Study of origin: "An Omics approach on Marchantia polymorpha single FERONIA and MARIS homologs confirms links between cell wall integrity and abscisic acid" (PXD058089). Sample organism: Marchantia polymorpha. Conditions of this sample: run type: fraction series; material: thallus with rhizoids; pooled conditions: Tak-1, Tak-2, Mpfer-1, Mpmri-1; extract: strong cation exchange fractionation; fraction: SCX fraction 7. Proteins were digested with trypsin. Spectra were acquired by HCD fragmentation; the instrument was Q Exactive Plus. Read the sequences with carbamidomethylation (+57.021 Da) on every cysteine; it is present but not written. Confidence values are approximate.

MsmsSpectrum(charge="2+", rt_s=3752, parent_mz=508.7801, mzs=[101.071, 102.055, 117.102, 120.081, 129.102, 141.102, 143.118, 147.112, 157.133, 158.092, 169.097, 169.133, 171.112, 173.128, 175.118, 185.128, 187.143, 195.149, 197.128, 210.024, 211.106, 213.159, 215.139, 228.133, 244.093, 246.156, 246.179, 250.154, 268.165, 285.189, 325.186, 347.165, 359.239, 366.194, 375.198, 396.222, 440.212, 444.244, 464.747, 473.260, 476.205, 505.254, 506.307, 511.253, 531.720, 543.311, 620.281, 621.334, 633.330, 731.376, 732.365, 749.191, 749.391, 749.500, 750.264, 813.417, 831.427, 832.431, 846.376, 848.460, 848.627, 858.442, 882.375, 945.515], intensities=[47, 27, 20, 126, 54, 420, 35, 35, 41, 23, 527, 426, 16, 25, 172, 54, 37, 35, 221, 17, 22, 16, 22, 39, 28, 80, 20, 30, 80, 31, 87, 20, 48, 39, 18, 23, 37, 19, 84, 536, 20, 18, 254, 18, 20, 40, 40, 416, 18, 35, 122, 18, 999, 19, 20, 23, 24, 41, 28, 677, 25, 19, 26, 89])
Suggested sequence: APVQDFLAR
Estimated probability: 99%
Modifications: none
Calculated monoisotopic mass: 1015.5451 Da
Matched intensity: 88%
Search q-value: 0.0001
Observed mass: 1015.546 Da
Stretches of unproven order: none
Labelled peaks: immonium Q 101.071 | immonium F 120.081 | a2 141.102 | int. LA-CO 157.133 | y1-NH3 158.092 | b2 169.097 | int. PV-CO 169.133 | y1 175.118 | int. LA 185.128 | int. PV 197.128 | int. VQ 228.133 | int. QD 244.093 | y2 246.156 | b3-H2O 250.154 | b3 268.165 | int. PVQ 325.186 | y3 359.239 | y6-H2O++ 366.194 | y6++ 375.198 | b4 396.222 | int. PVQD 440.212 | y8-NH3++ 464.747 | y8++ 473.260 | y4 506.307 | b5 511.253 | y5 621.334 | y6-H2O 731.376 | y6-NH3 732.365 | y6 749.391 | y7-NH3 831.427 | y7 848.460 | y8 945.515